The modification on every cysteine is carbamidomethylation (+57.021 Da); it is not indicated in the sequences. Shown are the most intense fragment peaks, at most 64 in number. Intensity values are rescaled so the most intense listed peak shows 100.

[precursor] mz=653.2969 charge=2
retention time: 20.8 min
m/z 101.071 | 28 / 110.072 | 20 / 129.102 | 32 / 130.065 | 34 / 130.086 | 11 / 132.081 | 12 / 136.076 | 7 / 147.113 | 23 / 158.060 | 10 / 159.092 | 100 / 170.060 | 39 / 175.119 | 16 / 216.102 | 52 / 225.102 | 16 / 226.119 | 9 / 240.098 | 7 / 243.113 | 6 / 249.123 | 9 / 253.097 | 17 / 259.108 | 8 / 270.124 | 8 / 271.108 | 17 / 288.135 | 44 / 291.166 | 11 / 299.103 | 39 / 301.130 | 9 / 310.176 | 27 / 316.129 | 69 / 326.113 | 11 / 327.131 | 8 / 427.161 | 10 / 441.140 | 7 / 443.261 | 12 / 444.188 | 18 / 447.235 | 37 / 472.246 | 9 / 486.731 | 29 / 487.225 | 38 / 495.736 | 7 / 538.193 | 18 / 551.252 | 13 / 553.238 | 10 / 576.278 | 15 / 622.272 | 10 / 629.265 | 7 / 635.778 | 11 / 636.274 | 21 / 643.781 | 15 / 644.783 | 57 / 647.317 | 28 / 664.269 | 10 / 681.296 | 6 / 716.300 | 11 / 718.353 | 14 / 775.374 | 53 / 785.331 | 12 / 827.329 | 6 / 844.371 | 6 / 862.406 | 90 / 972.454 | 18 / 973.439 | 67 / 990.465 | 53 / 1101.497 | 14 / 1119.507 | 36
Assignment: WEQSGAAEHYK
Reliability: high
PTMs: none
Molecular formula: C58H80N16O19
Mass error: +0.5 ppm
Intensity explained: 66%
Protein match: H-2 class I histocompatibility antigen, D-B alpha chain (H2-D1, P01899)
Species: Mus musculus
Order not fixed by the main ion series: none
Peaks accounted for: 101.071: imm Q | 110.072: imm H | 129.102: y1-H2O | 130.086: y1-NH3 | 136.076: imm Y | 147.113: y1 | 159.092: imm W | 288.135: a2 | 301.130: internal-HY | 310.176: y2 | 316.129: b2 | 427.161: b3-NH3 | 444.188: b3 | 447.235: y3 | 486.731: y9-H2O 2+ | 487.225: y9-NH3 2+ | 495.736: y9 2+ | 551.252: y10-H2O 2+ | 576.278: y4 | 644.783: p-NH3 2+ | 647.317: y5 | 718.353: y6 | 775.374: y7 | 862.406: y8 | 972.454: y9-H2O | 973.439: y9-NH3 | 990.465: y9 | 1101.497: y10-H2O | 1119.507: y10

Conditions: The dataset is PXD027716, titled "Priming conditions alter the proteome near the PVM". Sample: Mus musculus. The sample: strain: T. gondii ME49 expressing GFP and luciferase; material: bone marrow-derived dendritic cells; treatment: Toxoplasma gondii infection; time: 2 h post-infection. Enzyme: trypsin. Spectra from Q Exactive HF, fragmentation method HCD.